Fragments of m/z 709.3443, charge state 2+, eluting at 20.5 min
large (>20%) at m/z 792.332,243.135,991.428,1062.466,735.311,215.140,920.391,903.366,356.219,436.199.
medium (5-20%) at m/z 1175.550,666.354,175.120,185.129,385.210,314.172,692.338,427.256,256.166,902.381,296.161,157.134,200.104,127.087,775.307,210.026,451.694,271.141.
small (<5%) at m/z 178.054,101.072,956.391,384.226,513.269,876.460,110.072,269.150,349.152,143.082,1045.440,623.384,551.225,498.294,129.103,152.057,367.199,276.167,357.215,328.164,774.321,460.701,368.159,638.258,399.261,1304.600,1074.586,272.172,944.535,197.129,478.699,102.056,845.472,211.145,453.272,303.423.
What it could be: {"IEIAAQGPSDC(+57.02)TR": "99%"}
Modifications: carbamidomethylation on C11
Chemical formula: C57H96N18O22S
Calculated monoisotopic mass: 1416.6667 Da
Matched intensity: 88%
Protein: Uncharacterized protein (NITINOP_2915, A0A0S4KVQ3)
Taxon: Candidatus Nitrospira
Measured neutral mass: 1416.674 Da
Ion assignments:
m/z 792.33: y7
m/z 243.14: b2
m/z 991.43: y9
m/z 1062.47: y10
m/z 735.31: y6
m/z 215.14: a2
m/z 920.39: y8
m/z 903.37: y8-NH3
m/z 356.22: b3
m/z 436.20: y3
m/z 1175.55: y11
m/z 666.35: b7-NH3
m/z 175.12: y1
m/z 185.13: internal IA
m/z 385.21: internal EIAA
m/z 314.17: internal EIA
m/z 427.26: b4
m/z 256.17: internal IAA
m/z 902.38: y8-H2O
m/z 296.16: internal EIA-H2O
m/z 157.13: internal IA-CO
m/z 200.10: internal AQ
m/z 775.31: y7-NH3
m/z 451.69: y8-H2O++
m/z 271.14: internal AAQ
m/z 101.07: immonium Q
m/z 384.23: internal IAAQ
m/z 143.08: internal AA
m/z 1045.44: y10-NH3
m/z 551.23: y4
m/z 498.29: b5
m/z 276.17: y2
m/z 328.16: internal AAQG
m/z 774.32: y7-H2O
m/z 460.70: y8++
m/z 368.16: y6++
m/z 638.26: y5
m/z 399.26: a4
m/z 1304.60: y12
m/z 102.06: immonium E

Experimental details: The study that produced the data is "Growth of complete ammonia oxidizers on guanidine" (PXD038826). The origin of the sample is Candidatus Nitrospira inopinata. The proteins had been digested by trypsin. The fragmentation method was HCD, and the measurements were made on Q Exactive HF.